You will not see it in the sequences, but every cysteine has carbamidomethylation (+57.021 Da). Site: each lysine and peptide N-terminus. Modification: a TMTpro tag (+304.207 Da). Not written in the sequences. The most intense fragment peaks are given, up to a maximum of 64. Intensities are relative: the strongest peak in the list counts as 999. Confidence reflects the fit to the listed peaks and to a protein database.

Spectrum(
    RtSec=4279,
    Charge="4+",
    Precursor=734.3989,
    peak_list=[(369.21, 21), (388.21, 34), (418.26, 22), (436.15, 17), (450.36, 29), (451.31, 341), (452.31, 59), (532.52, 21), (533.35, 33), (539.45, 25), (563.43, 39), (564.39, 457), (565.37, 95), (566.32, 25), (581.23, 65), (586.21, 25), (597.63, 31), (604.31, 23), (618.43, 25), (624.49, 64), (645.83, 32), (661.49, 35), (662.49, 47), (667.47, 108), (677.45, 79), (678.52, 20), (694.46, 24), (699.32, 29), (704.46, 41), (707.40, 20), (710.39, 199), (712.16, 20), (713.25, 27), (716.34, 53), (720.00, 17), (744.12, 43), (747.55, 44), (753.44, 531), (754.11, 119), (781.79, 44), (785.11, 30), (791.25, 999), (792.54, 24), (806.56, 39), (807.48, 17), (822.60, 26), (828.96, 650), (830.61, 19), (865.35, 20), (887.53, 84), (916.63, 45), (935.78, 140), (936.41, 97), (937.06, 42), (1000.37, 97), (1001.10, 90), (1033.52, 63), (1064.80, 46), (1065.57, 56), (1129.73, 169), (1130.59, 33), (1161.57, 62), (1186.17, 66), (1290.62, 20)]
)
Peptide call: FAALDNEEEDKEEEIIK 0.99
Mods: only the fixed ones; Formula: C111[13C]21H211N23[15N]6O44; Precursor mass error: -0.9 ppm; Cleavages seen: 7 of 16; Residues whose order the peaks leave open: F1-L4, D5-N6, D10-E14
Annotation:
* 451.31 = y1
* 564.39 = y2
* 565.37 = y2 isotope
* 662.49 = b9++
* 677.45 = y3
* 678.52 = y3 isotope
* 707.40 = b4
* 935.78 = y10++ or b11++
* 936.41 = b6
* 1000.37 = y11++ or b12++
* 1065.57 = b7
* 1129.73 = b14++
* 1186.17 = b15++

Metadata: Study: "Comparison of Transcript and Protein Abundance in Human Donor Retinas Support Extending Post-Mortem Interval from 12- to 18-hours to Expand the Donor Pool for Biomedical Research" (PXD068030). Origin (species): Homo sapiens. The protease here was trypsin. Setup: Orbitrap Eclipse, CID. The fragment scans are low resolution (about ±0.5 m/z).